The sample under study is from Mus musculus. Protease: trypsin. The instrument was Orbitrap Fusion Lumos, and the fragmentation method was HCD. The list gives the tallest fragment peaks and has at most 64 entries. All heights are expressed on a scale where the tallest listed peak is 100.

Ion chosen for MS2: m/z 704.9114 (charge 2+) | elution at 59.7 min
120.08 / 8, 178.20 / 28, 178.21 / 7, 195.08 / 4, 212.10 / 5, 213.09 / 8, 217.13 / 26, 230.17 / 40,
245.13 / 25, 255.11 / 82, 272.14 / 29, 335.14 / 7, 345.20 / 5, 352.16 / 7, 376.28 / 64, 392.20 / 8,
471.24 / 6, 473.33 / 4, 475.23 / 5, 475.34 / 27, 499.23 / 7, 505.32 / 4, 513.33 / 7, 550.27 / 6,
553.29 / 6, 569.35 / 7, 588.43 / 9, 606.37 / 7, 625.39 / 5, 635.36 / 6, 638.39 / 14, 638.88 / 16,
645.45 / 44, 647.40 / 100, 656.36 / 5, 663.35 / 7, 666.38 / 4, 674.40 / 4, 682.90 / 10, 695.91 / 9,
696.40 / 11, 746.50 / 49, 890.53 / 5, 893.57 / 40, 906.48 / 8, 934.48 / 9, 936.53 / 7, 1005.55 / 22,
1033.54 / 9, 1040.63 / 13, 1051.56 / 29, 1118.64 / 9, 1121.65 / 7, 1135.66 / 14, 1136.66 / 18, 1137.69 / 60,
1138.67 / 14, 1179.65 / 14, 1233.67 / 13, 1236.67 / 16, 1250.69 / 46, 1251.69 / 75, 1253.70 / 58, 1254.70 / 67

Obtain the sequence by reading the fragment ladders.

For the precursor at m/z 704.9114 in charge state 2+, the neutral mass is 1407.808 Da.

Stepping through the y ions from the C-terminus, beginning from water plus a proton (19.018):
y1 376.28: +357.26 = K(+229.16)
y2 475.34: +99.06 = V
y3 588.43: +113.09 = L/I
y4 645.45: +57.02 = G
y5 746.50: +101.05 = T
y6 893.57: +147.07 = F
y7 1040.63: +147.06 = F
y8 1137.69: +97.06 = P
Difference between MH+ and the last y ion: 271.13 = maybe D + R; order not shown

We read the b series from the N-terminus, starting from a proton (1.007):
b2 272.14: +271.13 = maybe D + R; order not shown
b? 934.48: +662.34 = an open gap
b? 1033.54: +99.06 = V
Step from the final b ion to the whole peptide (MH+ - H2O): 357.26 = K(+229.16)

What the steps support is <gap 271.13>PFFTGLVK[+229.1629]; they leave the rest open. I and L are not distinguished.

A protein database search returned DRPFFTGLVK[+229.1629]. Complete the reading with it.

Gap 271.13 -> DR (271.128)
Peptide mass: 1407.808 Da (calculated).

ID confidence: 0.99
What each peak is:
120.08 imm(F)
217.13 internal PF-CO
230.17 whole tag
245.13 internal PF
255.11 b(2)-NH3
272.14 b(2)
352.16 b(3)-NH3
376.28 y(1)
392.20 internal PFF
475.34 y(2)
499.23 b(4)-NH3
550.27 internal PFFTG
569.35 y(8)²⁺
588.43 y(3)
638.39 y(9)-H2O²⁺
638.88 y(9)-NH3²⁺
645.45 y(4)
647.40 y(9)²⁺
663.35 internal PFFTGL
695.91 parent-H2O²⁺
696.40 parent-NH3²⁺
746.50 y(5)
893.57 y(6)
906.48 a(8)
934.48 b(8)
1005.55 a(9)
1033.54 b(9)
1040.63 y(7)
1137.69 y(8)